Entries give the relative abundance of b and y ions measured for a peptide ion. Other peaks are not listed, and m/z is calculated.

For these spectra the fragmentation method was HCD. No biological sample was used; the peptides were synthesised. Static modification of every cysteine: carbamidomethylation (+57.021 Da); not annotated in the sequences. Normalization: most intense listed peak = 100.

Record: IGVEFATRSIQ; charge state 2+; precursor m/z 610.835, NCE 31
147.0764:42 y1
171.1128:33 b2
260.1605:5 y2
270.1812:23 b3
399.2238:18 b4
411.7271:2 y7(2+)
476.2484:3 y8(2+)
481.2587:4 b9(2+)
503.2936:16 y4
546.2922:5 b5
604.3413:35 y5
675.3784:73 y6
718.3770:3 b7
822.4468:100 y7
874.4781:6 b8
951.4894:76 y8
961.5101:15 b9
1050.5579:8 y9
1074.5942:19 b10
1107.5793:41 y10

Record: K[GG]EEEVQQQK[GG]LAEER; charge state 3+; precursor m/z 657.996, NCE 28
175.1190:14 y1
304.1616:36 y2
365.1743:4 b5(2+)
372.1878:20 b2
430.2352:11 y6(2+)
433.2041:28 y3
493.2329:8 b7(2+)
494.2645:13 y7(2+)
501.2303:13 b3
504.2412:72 y4
558.2938:15 y8(2+)
617.3253:100 y5
622.3231:10 y9(2+)
630.2729:27 b4
671.8573:12 y10(2+)
678.3311:28 b9(2+)
729.3414:52 b5
734.8732:11 b10(2+)
736.3786:8 y11(2+)
770.3917:8 b11(2+)
800.8999:34 y12(2+)
834.9130:6 b12(2+)
857.4000:43 b6
859.4632:55 y6
865.4212:10 y13(2+)
899.4343:4 b13(2+)
985.4585:19 b7
987.5218:36 y7
1113.5171:15 b8
1115.5803:16 y8
1243.6389:3 y9

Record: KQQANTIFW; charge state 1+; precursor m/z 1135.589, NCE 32
257.1608:22 b2
352.1656:28 y2
385.2194:43 b3
456.2565:55 b4
570.2994:56 b5
671.3471:56 b6
784.4312:100 b7
931.4996:87 b8

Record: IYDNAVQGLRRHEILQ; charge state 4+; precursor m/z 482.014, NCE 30
147.0764:100 y1
260.1605:18 y2
277.1547:15 b2
392.1816:7 b3
476.2778:2 y7(2+)
506.2245:8 b4
518.2708:6 b13(3+)
532.8198:1 y8(2+)
550.3008:3 y14(3+)
555.9655:4 b14(3+)
561.3306:25 y9(2+)
577.2617:19 b5
593.6602:3 b15(3+)
625.3598:95 y10(2+)
674.8940:30 y11(2+)
710.4126:17 y12(2+)
767.4341:25 y13(2+)
776.9026:23 b13(2+)
824.9475:24 y14(2+)
833.4446:37 b14(2+)

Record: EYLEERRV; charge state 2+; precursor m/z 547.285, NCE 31
118.0863:2 y1
274.1874:11 y2
280.1692:39 y4(2+)
293.1132:37 b2
344.6905:4 y5(2+)
401.2325:15 y6(2+)
406.1973:9 b3
430.2885:27 y3
482.7642:86 y7(2+)
488.7460:100 b7(2+)
535.2399:7 b4
559.3311:8 y4
664.2825:5 b5
688.3737:7 y5
801.4577:8 y6
820.3835:9 b6

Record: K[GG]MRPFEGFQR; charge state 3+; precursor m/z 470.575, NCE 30
175.1190:14 y1
225.6266:4 y3(2+)
254.1373:3 y4(2+)
265.6470:1 b3(2+)
303.1775:13 y2
387.7076:2 b5(2+)
440.7192:8 y7(2+)
450.2459:12 y3
452.2289:44 b6(2+)
507.2674:72 y4
518.7698:60 y8(2+)
584.2900:100 y9(2+)
618.3032:5 b9(2+)
636.3100:30 y5
774.4080:2 b5
783.3784:7 y6
880.4312:12 y7
903.4506:4 b6

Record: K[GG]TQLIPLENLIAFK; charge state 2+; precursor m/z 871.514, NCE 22
147.1128:1 y1
294.1812:3 y2
344.1928:9 b2
365.2183:5 y3
472.2514:6 b3
478.3024:2 y4
585.3355:13 b4
698.4196:81 b5
705.4294:2 y6
724.9272:1 b12(2+)
798.4614:1 b13(2+)
834.4720:1 y7
908.5564:1 b7
1037.5990:1 b8
1044.6088:100 y9
1157.6929:14 y10
1264.7260:1 b10
1270.7770:7 y11
1377.8101:3 b11
1398.8356:8 y12
1448.8472:1 b12
1499.8832:1 y13
1595.9155:1 b13

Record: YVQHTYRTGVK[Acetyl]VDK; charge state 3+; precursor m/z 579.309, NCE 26
147.1128:10 y1
262.1397:6 y2
263.1390:21 b2
361.2082:2 y3
391.1976:9 b3
474.7379:2 b7(2+)
528.2565:5 b4
531.3137:2 y4
553.7725:2 b9(2+)
554.3115:8 y9(2+)
603.3067:2 b10(2+)
604.8353:25 y10(2+)
629.3042:2 b5
673.3647:63 y11(2+)
687.4036:1 y6
688.3595:11 b11(2+)
737.3940:98 y12(2+)
737.8937:100 b12(2+)
786.9283:20 y13(2+)
788.4512:2 y7
795.4072:20 b13(2+)

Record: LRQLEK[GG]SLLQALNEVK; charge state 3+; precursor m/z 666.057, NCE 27
147.1128:17 y1
246.1812:16 y2
270.1924:7 b2
375.2238:3 y3
398.2510:4 b3
401.2269:5 y7(2+)
441.7614:19 b6(2+)
457.7689:12 y8(2+)
485.2774:24 b7(2+)
489.2667:19 y4
511.3351:19 b4
514.3110:3 y9(2+)
541.8195:54 b8(2+)
598.3615:52 b9(2+)
602.3508:35 y5
640.3777:47 b5
662.3908:20 b10(2+)
673.3879:76 y6
678.8959:9 y11(2+)
697.9094:19 b11(2+)
754.4514:11 b12(2+)
801.4465:100 y7
811.4728:4 b13(2+)
875.9941:12 b14(2+)
882.5156:18 b6
914.5306:93 y8
925.5283:9 b15(2+)
969.5476:14 b7
1027.6146:17 y9
1082.6317:22 b8
1114.6466:13 y10
1195.7157:8 b9

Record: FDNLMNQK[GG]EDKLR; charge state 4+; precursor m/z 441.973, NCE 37
175.1190:85 y1
263.1026:71 b2
288.2030:51 y2
377.1456:100 b3
416.2980:62 y3
451.7563:29 y6(2+)
490.2296:24 b4
515.7856:12 y7(2+)
531.3250:50 y4
572.8071:23 y8(2+)
638.3273:11 y9(2+)
660.3675:79 y5
902.5054:31 y6
1030.5640:8 y7
1144.6069:6 y8

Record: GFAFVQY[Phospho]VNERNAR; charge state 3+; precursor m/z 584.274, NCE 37
175.1190:18 y1
205.0972:74 b2
246.1561:5 y2
258.6537:3 y4(2+)
276.1343:39 b3
323.1750:2 y5(2+)
360.1990:10 y3
380.1964:10 y6(2+)
423.2027:2 b4
429.7307:21 y7(2+)
516.3001:10 y4
522.2711:1 b5
551.2455:31 y8(2+)
615.2748:42 y9(2+)
645.3427:4 y5
664.8090:100 y10(2+)
738.3432:53 y11(2+)
753.3323:2 b12(2+)
759.3856:8 y6
773.8618:35 y12(2+)
858.4540:4 y7
1101.4836:7 y8
1229.5422:5 y9
1328.6107:1 y10

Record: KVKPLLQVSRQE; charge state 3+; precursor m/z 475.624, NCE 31
148.0604:20 y1
228.1707:13 b2
340.2469:13 b6(2+)
404.2762:7 b7(2+)
519.2521:87 y4
535.3036:20 y9(2+)
566.4025:13 b5
599.3511:27 y10(2+)
618.3206:100 y5
648.8853:13 y11(2+)
679.4865:13 b6
746.3792:53 y6
859.4632:13 y7
1069.6000:13 y9

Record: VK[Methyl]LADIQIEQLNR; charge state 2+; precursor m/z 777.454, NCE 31
175.1190:6 y1
242.1863:26 b2
289.1619:3 y2
402.2459:5 y3
426.3075:11 b4
530.3045:16 y4
541.3344:73 b5
654.4185:15 b6
659.3471:19 y5
727.9199:62 y12(2+)
772.4312:22 y6
782.4771:13 b7
895.5612:9 b8
900.4897:41 y7
1013.5738:75 y8
1024.6038:8 b9
1128.6007:47 y9
1152.6624:5 b10
1199.6378:75 y10
1265.7463:5 b11
1312.7219:100 y11
1379.7893:3 b12